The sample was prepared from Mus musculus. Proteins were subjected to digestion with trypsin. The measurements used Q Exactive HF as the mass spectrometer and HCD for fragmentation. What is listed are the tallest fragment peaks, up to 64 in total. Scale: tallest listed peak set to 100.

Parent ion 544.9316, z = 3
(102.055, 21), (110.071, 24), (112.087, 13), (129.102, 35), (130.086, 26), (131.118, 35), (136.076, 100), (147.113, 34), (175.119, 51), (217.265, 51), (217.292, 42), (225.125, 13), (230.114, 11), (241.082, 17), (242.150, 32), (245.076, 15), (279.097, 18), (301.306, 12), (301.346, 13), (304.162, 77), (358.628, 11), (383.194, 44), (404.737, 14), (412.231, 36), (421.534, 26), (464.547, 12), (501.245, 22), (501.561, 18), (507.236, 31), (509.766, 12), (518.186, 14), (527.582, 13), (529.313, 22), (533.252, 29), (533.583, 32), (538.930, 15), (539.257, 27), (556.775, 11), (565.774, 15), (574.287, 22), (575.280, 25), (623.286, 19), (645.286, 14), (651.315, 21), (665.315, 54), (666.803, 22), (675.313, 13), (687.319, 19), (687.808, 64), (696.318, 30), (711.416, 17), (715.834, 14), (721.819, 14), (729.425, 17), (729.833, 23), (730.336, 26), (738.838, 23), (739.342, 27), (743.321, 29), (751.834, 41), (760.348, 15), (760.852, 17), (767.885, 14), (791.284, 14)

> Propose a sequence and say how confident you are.
LQEDEMRRAAEER, probability 0.99

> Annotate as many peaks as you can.
- 102.055: immonium E
- 112.087: immonium R-NH3
- 175.119: y1
- 225.125: b2-NH3
- 242.150: b2
- 304.162: y2
- 421.534: y10³⁺
- 464.547: y11³⁺
- 507.236: y12³⁺
- 509.766: y8²⁺
- 538.930: parent-H2O³⁺
- 539.257: parent-NH3³⁺
- 565.774: y9-NH3²⁺
- 574.287: y9²⁺
- 575.280: y5
- 623.286: y10-NH3²⁺
- 665.315: b11²⁺
- 687.319: y11-H2O²⁺
- 687.808: y11-NH3²⁺
- 696.318: y11²⁺
- 729.833: b12²⁺
- 730.336: b12²⁺ M+1
- 751.834: y12-NH3²⁺
- 760.348: y12²⁺
- 760.852: y12²⁺ M+1